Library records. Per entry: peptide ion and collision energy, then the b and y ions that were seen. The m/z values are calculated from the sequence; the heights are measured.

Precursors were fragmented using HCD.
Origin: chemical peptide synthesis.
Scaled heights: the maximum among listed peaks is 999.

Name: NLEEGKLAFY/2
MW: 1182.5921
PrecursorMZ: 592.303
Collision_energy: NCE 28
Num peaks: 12
182.081 799 y1
228.134 999 b2
329.150 380 y2
357.177 310 b3
486.219 90 b4
671.336 30 b6
698.387 180 y6
784.420 40 b7
827.430 270 y7
855.457 170 b8
956.472 370 y8
1002.525 50 b9

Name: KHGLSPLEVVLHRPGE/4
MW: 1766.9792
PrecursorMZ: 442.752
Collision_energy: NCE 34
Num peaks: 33
148.060 150 y1
218.637 10 b4^2
262.153 110 b5^2
266.161 120 b2
298.151 340 y5^2
302.135 240 y3
310.679 360 b6^2
323.183 70 b3
354.693 280 y6^2
367.221 80 b7^2
404.227 250 y7^2
415.903 579 y11^3
431.743 140 b8^2
436.267 120 b4
444.914 10 y12^3
453.761 280 y8^2
458.236 390 y4
481.277 70 b9^2
518.283 509 y9^2
523.299 300 b5
547.302 50 y15^3
574.825 460 y10^2
595.295 999 y5
623.351 310 y11^2
666.867 60 y12^2
708.379 699 y6
733.436 40 b7
807.447 450 y7
862.478 60 b8
906.516 160 y8
961.547 20 b9
1035.558 130 y9
1148.642 30 y10

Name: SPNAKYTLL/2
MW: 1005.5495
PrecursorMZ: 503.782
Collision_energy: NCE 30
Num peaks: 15
132.102 999 y1
185.092 240 b2
245.186 270 y2
299.135 60 b3
370.172 130 b4
381.693 100 b7^2
438.235 60 b8^2
460.266 460 y8^2
498.267 100 b5
637.392 110 y5
661.330 100 b6
708.429 120 y6
762.378 350 b7
822.472 170 y7
875.462 220 b8

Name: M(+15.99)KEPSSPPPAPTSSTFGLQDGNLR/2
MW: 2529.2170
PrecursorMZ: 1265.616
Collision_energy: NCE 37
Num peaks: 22
175.119 160 y1
276.138 360 b2
288.203 30 y2
405.180 470 b3
459.267 999 y4
502.233 40 b4
574.294 100 y5
676.297 110 b6
702.353 80 y6
746.873 60 y14^2
830.918 50 y16^2
872.458 120 y8
879.444 480 y17^2
927.971 160 y18^2
1019.527 130 y9
1120.575 50 y10
1294.639 40 y12
1492.739 340 y14
1563.776 40 y15
1660.829 130 y16
1757.882 160 y17
1854.934 110 y18

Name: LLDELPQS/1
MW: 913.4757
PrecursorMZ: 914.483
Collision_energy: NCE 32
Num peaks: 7
227.175 90 b2
234.108 90 y2
331.161 999 y3
342.202 140 b3
444.245 60 y4
471.245 270 b4
584.329 30 b5

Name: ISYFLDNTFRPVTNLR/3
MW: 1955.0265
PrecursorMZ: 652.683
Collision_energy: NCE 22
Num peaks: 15
201.123 340 b2
364.187 64 b3
428.262 21 y7^2
501.796 21 y8^2
511.255 74 b4
552.320 21 y9^2
609.341 106 y10^2
624.339 21 b5
629.317 32 b10^2
666.855 361 y11^2
699.415 53 y6
723.397 680 y12^2
796.931 733 y13^2
878.462 999 y14^2
921.979 733 y15^2

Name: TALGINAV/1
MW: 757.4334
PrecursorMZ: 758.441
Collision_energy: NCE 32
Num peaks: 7
189.123 100 y2
286.176 180 b3
303.166 350 y3
343.198 999 b4
456.282 270 b5
570.325 150 b6
641.362 310 b7

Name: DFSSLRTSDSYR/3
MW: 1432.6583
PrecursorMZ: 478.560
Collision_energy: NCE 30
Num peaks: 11
175.119 30 y1
263.103 50 b2
425.214 90 y3
442.715 20 y7^2
499.257 50 y8^2
540.241 10 y4
542.773 190 y9^2
586.289 999 y10^2
627.273 20 y5
659.823 20 y11^2
728.321 30 y6